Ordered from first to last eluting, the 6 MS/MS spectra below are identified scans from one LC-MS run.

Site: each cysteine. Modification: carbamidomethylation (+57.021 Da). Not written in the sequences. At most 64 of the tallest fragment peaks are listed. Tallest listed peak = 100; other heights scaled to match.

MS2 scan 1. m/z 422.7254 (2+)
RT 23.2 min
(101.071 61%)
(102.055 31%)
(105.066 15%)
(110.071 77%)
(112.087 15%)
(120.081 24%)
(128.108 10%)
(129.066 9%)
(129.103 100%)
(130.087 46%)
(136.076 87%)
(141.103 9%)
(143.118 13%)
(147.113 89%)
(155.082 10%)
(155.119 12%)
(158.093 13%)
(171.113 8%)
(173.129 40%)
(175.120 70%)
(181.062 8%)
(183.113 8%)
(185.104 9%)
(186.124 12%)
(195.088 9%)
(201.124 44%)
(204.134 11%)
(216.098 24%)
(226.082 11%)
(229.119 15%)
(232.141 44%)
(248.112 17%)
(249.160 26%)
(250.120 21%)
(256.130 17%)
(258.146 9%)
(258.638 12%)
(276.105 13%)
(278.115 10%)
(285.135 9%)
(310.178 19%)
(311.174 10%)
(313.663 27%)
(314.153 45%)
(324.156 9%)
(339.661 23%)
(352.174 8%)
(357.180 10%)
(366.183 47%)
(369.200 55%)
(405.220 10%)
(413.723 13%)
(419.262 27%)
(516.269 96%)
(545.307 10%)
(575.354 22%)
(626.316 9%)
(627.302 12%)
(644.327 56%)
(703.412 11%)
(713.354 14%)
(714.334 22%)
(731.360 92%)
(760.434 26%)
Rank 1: LSQFHGR
Estimated probability: 0.99
Calculated mass: 843.4351 Da | From protein: Aminotransferase class I/classII large domain-containing protein (A0A8R2DNV7) | Species: Bombyx mori | Neutral mass: 843.436 Da
Ion assignments:
516.269: y4
731.360: y6
110.071: Imm-H
175.120: y1
101.071: Imm-Q
644.327: y5
369.200: y3
366.183: y6^2
314.153: y5-NH3^2
232.141: y2
201.124: b2
173.129: a2
120.081: Imm-F
216.098: int SQ
714.334: y6-NH3
112.087: Imm-R-NH3
713.354: y6-H2O
413.723: prec-H2O^2
158.093: y1-NH3
627.302: y5-NH3
258.638: y4^2
357.180: y6-H2O^2
311.174: b3-H2O
195.088: int HG
285.135: int FH
183.113: b2-H2O
352.174: y3-NH3

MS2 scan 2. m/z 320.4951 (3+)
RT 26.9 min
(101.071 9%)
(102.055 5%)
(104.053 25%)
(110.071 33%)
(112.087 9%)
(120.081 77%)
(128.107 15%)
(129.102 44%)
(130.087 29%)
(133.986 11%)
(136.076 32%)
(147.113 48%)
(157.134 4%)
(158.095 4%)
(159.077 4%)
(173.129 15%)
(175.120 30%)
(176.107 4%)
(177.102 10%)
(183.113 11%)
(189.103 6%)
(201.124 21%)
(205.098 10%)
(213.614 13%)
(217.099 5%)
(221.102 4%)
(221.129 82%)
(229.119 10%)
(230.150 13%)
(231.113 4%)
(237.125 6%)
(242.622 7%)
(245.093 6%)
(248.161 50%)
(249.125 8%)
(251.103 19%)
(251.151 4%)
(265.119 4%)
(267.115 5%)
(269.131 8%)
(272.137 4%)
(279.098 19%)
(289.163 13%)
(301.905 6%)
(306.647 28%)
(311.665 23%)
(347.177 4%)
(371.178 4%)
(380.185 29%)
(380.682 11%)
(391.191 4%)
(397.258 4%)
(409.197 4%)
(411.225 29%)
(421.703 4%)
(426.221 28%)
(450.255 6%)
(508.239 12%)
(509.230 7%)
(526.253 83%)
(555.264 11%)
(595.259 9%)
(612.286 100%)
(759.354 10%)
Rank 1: VTFGEHNR
Estimated probability: 0.99
Calculated mass: 958.4621 Da | From protein: Peptidase S1 domain-containing protein (692777, A0A8R2LV40) | Species: Bombyx mori | Neutral mass: 958.463 Da
Ion assignments:
612.286: y5
221.129: int TF-CO
120.081: Imm-F
110.071: Imm-H
175.120: y1
380.185: y6^2
306.647: y5^2
426.221: y3
201.124: b2
173.129: a2
289.163: y2
213.614: y3^2
555.264: y4
183.113: b2-H2O
759.354: y6
205.098: y3-NH3^2
595.259: y5-NH3
112.087: Imm-R-NH3
249.125: int TF
269.131: y4-H2O^2
102.055: Imm-E
409.197: y3-NH3
272.137: y2-NH3
371.178: y6-H2O^2
158.095: y1-NH3
231.113: int TF-H2O
421.703: y7-H2O^2

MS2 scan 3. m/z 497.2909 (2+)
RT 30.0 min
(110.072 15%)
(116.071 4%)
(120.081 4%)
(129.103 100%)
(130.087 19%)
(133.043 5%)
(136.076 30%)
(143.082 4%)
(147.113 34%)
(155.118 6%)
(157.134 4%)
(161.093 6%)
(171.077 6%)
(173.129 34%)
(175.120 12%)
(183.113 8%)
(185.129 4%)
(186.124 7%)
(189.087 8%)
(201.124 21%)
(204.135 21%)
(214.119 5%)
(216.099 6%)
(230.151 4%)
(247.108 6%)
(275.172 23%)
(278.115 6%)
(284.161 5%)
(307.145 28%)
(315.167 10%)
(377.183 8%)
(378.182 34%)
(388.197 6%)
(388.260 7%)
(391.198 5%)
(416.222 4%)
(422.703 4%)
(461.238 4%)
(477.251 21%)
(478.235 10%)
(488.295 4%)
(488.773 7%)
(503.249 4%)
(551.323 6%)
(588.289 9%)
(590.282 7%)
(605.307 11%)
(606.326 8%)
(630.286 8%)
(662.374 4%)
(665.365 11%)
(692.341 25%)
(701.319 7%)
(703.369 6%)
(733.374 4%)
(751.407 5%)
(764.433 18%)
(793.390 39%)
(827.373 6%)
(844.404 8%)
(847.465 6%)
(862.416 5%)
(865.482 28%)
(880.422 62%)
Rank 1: KTVNYIAGK
Estimated probability: 0.99
Calculated mass: 992.5655 Da | From protein: Putative cuticle protein (BmorCPR10, C0H6K1) | Species: Bombyx mori | Neutral mass: 992.567 Da
Ion assignments:
129.103: y1-H2O
147.113: y1
136.076: Imm-Y
865.482: y8
275.172: y3
204.135: y2
130.087: y1-NH3
764.433: y7
665.365: y6
315.167: int TVN
606.326: b5
377.183: int VNY
186.124: y2-H2O
388.260: y4
488.773: prec-NH3^2
847.465: b8
551.323: y5
391.198: int NYI
230.151: b2

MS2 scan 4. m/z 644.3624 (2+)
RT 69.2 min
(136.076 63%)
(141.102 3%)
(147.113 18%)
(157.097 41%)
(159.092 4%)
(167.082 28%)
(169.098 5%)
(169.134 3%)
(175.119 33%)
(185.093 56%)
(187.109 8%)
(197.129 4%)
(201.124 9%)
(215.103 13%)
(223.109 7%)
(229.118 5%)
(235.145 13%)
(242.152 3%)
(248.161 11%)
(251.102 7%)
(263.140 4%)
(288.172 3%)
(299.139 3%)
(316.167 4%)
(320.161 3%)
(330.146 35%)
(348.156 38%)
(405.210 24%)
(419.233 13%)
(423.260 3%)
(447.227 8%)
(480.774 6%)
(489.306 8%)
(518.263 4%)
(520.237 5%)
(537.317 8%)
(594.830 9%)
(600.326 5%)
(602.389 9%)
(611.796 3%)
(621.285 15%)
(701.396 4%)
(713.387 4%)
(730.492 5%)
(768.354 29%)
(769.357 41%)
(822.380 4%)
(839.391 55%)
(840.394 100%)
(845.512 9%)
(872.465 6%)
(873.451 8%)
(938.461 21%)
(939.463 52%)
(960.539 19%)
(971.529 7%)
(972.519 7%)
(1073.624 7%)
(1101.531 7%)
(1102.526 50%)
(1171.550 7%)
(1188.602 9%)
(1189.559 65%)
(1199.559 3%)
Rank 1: VDIDDKLGALTK
Estimated probability: 0.90
Calculated mass: 1286.7082 Da | Neutral mass: 1286.710 Da
Ion assignments:
960.539: y9
147.113: y1
215.103: b2
248.161: y2
594.830: y11^2
602.389: y6
845.512: y8
489.306: y5
537.317: y10^2
187.109: a2
1073.624: y10
480.774: y9^2
730.492: y7
423.260: y8^2

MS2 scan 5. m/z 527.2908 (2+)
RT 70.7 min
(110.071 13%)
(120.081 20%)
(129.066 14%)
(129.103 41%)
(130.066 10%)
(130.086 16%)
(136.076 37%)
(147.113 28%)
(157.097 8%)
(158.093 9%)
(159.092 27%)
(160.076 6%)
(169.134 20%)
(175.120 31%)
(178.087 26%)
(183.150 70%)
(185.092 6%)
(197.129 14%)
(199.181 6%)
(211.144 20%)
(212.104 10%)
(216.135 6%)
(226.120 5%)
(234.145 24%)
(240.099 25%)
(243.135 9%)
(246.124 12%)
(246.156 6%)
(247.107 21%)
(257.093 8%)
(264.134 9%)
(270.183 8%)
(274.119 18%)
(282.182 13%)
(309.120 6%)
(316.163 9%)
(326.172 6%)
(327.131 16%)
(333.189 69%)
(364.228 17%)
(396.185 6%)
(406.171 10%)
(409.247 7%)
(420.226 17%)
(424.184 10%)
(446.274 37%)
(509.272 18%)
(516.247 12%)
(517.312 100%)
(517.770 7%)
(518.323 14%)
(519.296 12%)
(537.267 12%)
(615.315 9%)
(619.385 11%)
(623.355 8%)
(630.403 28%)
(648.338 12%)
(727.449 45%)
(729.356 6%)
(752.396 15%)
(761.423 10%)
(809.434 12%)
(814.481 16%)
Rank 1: (-17.03)-QQSPIAISAR
Estimated probability: 0.99
Calculated mass: 1052.5615 Da | From protein: Alpha-carbonic anhydrase domain-containing protein (101738069, A0A8R2AKQ6) | Species: Bombyx mori | Neutral mass: 1052.567 Da
Ion assignments:
517.312: y5
333.189: y3
727.449: y7
446.274: y4
175.120: y1
240.099: b2
509.272: a5
364.228: y7^2
327.131: b3
814.481: y8
282.182: int PIA
537.267: b5
424.184: b4
406.171: b4-H2O
212.104: a2
316.163: y3-NH3
158.093: y1-NH3
309.120: b3-H2O
246.156: y2

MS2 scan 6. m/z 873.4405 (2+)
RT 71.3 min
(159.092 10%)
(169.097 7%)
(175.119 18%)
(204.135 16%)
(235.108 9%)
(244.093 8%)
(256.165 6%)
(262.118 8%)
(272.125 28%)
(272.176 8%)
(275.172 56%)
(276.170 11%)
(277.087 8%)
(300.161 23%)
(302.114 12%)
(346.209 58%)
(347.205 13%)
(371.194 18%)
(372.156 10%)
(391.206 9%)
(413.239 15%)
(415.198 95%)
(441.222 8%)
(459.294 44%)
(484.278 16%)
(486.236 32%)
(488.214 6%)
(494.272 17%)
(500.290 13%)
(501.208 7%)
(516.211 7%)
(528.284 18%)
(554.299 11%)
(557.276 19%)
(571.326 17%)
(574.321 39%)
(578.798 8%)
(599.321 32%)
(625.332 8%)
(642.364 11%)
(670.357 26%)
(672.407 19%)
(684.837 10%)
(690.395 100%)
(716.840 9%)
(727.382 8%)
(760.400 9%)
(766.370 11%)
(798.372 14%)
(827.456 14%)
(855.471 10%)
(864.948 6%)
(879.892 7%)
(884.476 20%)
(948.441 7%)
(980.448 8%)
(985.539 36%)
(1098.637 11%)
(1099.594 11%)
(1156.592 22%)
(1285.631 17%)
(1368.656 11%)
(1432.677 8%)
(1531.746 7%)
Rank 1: EIM(+15.99)EEIGQQPVSLTR
Estimated probability: 0.90
Calculated mass: 1744.8666 Da | From protein: Lambda-crystallin-like protein (101740023, A0A8R1WNR1) | Species: Bombyx mori | Neutral mass: 1744.866 Da
Ion assignments:
985.539: y9
670.357: y12-NH3^2
672.407: y6
175.119: y1
484.278: y9-H2O^2
276.170: y2
1098.637: y10
372.156: b3-H2O
501.208: b4-H2O
864.948: prec-NH3^2
Another precursor seems to contribute: VGDFNESNYYM(+15.99)EGNTGHPVFATR (3+), giving b3 272.125, y3 347.205, y4 494.272, y6 690.395, y7 827.456, y8 884.476, y11 1156.592, y12 1285.631, y13 1432.677

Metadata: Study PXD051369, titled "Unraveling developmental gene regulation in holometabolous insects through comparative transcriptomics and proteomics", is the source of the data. Sampled organism(s): Bombyx mori. Sample details: material: whole animal; time: pupa, day 3 post-pupation; stage: pupa. Protease for the digest: trypsin. Instrument = Orbitrap Exploris 480; fragmentation = HCD.